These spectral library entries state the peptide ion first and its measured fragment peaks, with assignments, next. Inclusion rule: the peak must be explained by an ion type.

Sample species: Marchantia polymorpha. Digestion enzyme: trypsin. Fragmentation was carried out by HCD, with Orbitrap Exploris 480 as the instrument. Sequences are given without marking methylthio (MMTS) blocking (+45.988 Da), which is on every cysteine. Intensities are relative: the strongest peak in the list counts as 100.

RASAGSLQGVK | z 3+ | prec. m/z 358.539
129.10 : 70 y1-H2O
130.09 : 61 y1-NH3
147.11 : 88 y1
186.09 : 16 QG internal
228.14 : 15 b2
242.15 : 8 LQ internal
246.18 : 14 y2
285.16 : 22 QGV internal
287.18 : 17 a3
297.17 : 32 b3-H2O
303.20 : 61 y3
315.18 : 61 b3
386.21 : 59 b4
413.25 : 42 y4-H2O
414.23 : 88 y4-NH3
431.26 : 53 y4
443.24 : 100 b5
502.27 : 41 a6
512.26 : 49 b6-H2O
530.27 : 92 b6
544.34 : 31 y5
615.35 : 22 a7
625.34 : 12 b7-H2O
631.38 : 16 y6
643.35 : 10 b7
670.38 : 9 y7-H2O
688.40 : 13 y7
Confidence: 99%

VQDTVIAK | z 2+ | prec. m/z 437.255
129.10 : 47 y1-H2O
130.09 : 25 y1-NH3
147.11 : 70 y1
200.14 : 21 a2
211.11 : 20 b2-NH3
218.15 : 45 y2
228.13 : 24 b2
298.14 : 36 DTV-H2O internal
316.15 : 32 DTV internal
331.23 : 37 y3
378.72 : 15 y7-H2O²⁺
426.20 : 13 b4-H2O
427.18 : 22 b4-NH3
429.23 : 14 DTVI internal
444.21 : 11 b4
531.35 : 20 y5
646.38 : 100 y6
757.41 : 37 y7-NH3
774.43 : 37 y7
Confidence: 99%

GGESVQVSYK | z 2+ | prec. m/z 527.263
129.10 : 44 y1-H2O
130.09 : 23 y1-NH3
136.08 : 19 immonium Y
147.11 : 53 y1
159.08 : 13 GE-CO internal
159.11 : 22 SV-CO internal
187.07 : 26 GE internal
187.11 : 11 SV internal
199.07 : 17 ES-H2O internal
216.10 : 12 a3
217.08 : 22 ES internal
228.13 : 27 VQ internal
244.09 : 31 b3
274.10 : 22 GES internal
297.15 : 12 SVQ-H2O internal
310.18 : 37 y2
313.11 : 23 b4-H2O
315.17 : 33 SVQ internal
331.12 : 12 b4
397.21 : 100 y3
414.23 : 9 SVQV internal
496.28 : 59 y4
606.32 : 19 y5-H2O
607.31 : 47 y5-NH3
624.33 : 68 y5
723.40 : 46 y6
810.43 : 97 y7
Confidence: 99%

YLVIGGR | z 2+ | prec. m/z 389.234
136.08 : 100 immonium Y
157.11 : 2 y1-H2O
158.09 : 11 y1-NH3
175.12 : 17 y1
185.16 : 12 LV-CO internal
213.16 : 5 LV internal
215.11 : 4 y2-NH3
249.16 : 61 a2
272.13 : 11 y3-NH3
277.15 : 26 b2
289.16 : 19 y3
385.22 : 5 y4-NH3
402.25 : 41 y4
484.29 : 2 y5-NH3
501.31 : 86 y5
614.40 : 18 y6
Confidence: 99%